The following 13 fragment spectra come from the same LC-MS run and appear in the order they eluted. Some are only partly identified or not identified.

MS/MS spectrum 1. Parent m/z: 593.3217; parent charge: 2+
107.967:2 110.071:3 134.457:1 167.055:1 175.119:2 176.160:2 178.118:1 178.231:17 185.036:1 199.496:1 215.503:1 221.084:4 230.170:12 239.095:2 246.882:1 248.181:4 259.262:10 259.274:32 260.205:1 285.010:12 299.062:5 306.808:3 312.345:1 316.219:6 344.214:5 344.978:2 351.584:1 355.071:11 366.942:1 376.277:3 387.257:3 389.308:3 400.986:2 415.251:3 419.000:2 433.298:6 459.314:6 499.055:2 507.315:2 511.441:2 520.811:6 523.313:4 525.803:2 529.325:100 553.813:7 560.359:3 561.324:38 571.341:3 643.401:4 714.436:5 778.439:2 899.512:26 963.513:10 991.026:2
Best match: unknown

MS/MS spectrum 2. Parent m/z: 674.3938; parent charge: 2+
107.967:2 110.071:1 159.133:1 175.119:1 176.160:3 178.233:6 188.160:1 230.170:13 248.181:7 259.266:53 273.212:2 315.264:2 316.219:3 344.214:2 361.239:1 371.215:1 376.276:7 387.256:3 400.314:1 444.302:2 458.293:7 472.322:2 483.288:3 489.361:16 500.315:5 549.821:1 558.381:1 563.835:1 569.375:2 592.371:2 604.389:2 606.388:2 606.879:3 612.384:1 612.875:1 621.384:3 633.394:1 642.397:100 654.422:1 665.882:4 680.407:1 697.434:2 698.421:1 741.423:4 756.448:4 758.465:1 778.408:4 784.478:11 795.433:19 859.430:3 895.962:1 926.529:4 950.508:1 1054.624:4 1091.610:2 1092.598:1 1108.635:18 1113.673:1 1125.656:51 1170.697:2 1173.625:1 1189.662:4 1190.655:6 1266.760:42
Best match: [TMT6plex]-NRPM[Oxidation]DIK[TMT6plex]
Conf.: 75%
Labelled peaks:
230.170 → cleaved tag
316.219 → a1
344.214 → b1
376.276 → y1
472.322 → a2
483.288 → b2-NH3
489.361 → y2
500.315 → b2
569.375 → a3
604.389 → y3
642.397 → precursor-CH4SO++
665.882 → precursor-NH3++
680.407 → b4-CH4SO
784.478 → y5-CH4SO
795.433 → b5-CH4SO
859.430 → b5

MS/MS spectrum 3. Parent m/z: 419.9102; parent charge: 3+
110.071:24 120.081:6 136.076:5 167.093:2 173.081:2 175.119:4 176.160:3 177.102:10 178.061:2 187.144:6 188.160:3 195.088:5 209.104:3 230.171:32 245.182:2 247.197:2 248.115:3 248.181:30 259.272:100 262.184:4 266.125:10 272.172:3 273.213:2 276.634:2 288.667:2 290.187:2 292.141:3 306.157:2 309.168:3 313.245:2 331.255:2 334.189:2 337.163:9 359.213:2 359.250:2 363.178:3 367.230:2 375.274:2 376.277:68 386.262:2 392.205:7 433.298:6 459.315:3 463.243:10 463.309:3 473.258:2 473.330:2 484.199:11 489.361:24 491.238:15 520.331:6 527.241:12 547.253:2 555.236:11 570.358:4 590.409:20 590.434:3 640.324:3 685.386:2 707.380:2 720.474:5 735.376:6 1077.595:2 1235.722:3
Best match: unassigned

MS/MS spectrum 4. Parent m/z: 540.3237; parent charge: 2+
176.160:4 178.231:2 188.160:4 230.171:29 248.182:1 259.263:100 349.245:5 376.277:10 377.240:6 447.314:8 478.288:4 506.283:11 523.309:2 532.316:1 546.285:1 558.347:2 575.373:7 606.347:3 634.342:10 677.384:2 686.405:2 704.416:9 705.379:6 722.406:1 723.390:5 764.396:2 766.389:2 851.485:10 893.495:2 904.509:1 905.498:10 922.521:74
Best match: unassigned

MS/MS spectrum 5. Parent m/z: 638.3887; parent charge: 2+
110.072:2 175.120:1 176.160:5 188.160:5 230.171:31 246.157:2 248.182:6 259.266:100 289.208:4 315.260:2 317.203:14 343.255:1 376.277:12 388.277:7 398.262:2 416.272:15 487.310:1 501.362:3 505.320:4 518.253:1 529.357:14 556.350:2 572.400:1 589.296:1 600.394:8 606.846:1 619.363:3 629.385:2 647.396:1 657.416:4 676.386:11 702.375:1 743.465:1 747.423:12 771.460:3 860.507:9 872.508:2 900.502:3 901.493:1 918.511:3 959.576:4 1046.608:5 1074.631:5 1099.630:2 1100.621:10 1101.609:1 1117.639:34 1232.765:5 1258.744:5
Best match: [TMT6plex]-GLLSGNEK[TMT6plex]
Conf.: 65%
Labelled peaks:
230.171 → cleaved tag
376.277 → y1
487.310 → y2-H2O
505.320 → y2
572.400 → a4
600.394 → b4
619.363 → y3
629.385 → precursor-H2O++
657.416 → b5
676.386 → y4
743.465 → a6
771.460 → b6
872.508 → a7
900.502 → b7

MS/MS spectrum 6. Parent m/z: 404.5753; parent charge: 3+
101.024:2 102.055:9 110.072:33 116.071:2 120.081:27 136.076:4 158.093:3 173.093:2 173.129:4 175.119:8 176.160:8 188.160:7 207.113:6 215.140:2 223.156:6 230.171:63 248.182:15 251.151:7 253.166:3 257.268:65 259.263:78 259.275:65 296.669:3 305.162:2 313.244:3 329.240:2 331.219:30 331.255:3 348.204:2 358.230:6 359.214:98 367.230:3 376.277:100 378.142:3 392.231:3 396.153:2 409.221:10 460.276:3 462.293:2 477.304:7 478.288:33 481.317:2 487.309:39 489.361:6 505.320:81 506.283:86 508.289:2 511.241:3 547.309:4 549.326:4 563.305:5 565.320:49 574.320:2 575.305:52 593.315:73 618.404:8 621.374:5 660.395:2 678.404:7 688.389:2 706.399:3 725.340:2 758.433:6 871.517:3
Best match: unassigned

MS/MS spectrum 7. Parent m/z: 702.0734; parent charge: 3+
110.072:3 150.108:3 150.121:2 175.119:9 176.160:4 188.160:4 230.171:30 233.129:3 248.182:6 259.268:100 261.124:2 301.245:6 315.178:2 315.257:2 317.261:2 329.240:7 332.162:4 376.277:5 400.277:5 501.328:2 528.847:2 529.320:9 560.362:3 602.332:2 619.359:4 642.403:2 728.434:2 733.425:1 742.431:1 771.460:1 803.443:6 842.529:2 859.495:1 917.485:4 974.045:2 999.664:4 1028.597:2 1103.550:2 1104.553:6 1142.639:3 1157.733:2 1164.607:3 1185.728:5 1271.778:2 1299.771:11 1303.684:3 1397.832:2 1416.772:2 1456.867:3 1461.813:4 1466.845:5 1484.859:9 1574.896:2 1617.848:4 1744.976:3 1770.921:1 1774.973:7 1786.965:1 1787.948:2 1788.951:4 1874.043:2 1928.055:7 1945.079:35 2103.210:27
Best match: unidentified
Part of the spectrum fits: [TMT6plex]-VAEIK[TMT6plex]GENPSPYAIR, charge 3, m/z 701.40; its peaks: y1 175.119, b2 400.277, b3 529.320, y5 619.359, b4 642.403, y7 803.443, y8 917.485, b5 999.664, y10 1103.550, b7 1185.728, b8 1299.771

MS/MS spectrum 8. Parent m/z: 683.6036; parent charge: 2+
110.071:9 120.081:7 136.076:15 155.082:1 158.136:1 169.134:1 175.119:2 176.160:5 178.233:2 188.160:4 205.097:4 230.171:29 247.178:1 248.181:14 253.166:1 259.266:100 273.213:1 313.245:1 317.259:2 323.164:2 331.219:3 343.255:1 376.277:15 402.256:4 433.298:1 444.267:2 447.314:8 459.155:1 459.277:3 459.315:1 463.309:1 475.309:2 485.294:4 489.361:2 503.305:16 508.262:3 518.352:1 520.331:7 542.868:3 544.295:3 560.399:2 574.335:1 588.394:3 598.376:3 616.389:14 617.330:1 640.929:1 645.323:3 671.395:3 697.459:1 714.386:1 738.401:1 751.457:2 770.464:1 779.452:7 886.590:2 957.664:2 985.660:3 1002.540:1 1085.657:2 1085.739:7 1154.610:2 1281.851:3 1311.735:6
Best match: unknown

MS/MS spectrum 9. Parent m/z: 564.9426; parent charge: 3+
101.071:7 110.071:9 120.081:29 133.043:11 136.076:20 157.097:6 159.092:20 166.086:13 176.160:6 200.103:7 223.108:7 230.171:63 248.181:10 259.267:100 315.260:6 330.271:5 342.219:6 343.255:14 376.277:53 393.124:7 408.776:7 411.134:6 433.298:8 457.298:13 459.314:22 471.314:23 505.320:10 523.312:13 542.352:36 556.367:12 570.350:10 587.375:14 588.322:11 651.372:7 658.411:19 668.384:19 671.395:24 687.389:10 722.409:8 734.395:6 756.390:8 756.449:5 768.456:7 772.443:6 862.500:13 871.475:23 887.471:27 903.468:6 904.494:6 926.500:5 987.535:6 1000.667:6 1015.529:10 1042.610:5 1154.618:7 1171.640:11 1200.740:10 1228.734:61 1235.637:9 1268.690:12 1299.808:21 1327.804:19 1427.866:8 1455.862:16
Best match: no peptide assigned

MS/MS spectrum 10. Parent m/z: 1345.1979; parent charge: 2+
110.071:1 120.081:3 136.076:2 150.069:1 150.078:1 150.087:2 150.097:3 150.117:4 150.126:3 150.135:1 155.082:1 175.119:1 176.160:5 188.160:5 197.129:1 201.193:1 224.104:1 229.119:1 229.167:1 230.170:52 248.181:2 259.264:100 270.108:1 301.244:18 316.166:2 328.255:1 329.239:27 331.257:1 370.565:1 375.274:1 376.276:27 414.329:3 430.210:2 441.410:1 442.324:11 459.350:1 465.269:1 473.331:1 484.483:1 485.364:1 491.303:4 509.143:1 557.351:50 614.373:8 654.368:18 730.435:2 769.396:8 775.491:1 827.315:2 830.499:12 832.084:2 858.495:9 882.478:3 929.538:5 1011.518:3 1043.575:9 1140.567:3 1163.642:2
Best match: no peptide assigned
Part of the spectrum fits: [TMT6plex]-VIDGPFANFTGSIEEIDYDK[TMT6plex], charge 2, m/z 1344.70; its peaks: y1 376.276, b2 442.324, y2 491.303, b3 557.351, b4 614.373, y3 654.368, y4 769.396, b6 858.495, y5 882.478, y6 1011.518, b8 1043.575, y7 1140.567

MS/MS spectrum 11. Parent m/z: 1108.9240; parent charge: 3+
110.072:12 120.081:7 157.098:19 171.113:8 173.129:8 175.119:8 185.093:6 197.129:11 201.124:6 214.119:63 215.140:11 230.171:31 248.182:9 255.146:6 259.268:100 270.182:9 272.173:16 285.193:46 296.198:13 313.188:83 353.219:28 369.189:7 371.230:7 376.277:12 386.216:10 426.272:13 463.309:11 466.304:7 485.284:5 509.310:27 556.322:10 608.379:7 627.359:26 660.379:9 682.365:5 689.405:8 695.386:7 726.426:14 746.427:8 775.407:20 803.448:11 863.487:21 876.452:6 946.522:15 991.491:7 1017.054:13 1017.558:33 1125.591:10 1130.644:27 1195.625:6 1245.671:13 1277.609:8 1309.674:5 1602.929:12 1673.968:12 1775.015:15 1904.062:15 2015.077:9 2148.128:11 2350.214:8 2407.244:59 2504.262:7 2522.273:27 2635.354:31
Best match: unidentified

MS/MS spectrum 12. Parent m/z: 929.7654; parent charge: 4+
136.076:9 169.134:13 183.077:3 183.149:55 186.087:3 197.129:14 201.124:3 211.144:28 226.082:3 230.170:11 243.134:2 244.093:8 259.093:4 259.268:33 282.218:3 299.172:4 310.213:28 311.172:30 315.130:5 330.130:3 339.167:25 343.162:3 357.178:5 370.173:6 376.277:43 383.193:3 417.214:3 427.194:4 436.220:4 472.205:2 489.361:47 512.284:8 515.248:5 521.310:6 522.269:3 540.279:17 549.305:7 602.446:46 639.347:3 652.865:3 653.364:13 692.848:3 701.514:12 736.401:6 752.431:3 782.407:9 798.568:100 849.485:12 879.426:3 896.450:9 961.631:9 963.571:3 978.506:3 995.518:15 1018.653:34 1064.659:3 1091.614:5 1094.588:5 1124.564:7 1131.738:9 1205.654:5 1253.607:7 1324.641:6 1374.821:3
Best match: unidentified

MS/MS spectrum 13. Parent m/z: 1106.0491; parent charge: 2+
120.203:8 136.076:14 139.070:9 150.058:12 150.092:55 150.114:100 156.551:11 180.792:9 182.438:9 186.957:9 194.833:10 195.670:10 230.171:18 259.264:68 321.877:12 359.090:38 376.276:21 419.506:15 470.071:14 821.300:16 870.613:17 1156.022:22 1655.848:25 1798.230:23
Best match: no reliable match

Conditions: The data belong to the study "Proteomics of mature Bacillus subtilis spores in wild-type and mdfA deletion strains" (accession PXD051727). The sample is from Bacillus subtilis PY79. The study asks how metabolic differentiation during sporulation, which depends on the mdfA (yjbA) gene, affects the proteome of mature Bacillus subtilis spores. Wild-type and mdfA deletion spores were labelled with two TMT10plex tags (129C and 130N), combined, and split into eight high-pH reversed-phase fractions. Sample details: strain: PY79; material: mature spores; extract: high pH reversed-phase peptide fraction; fraction: 4. The protease here was trypsin. These spectra were measured on Orbitrap Fusion.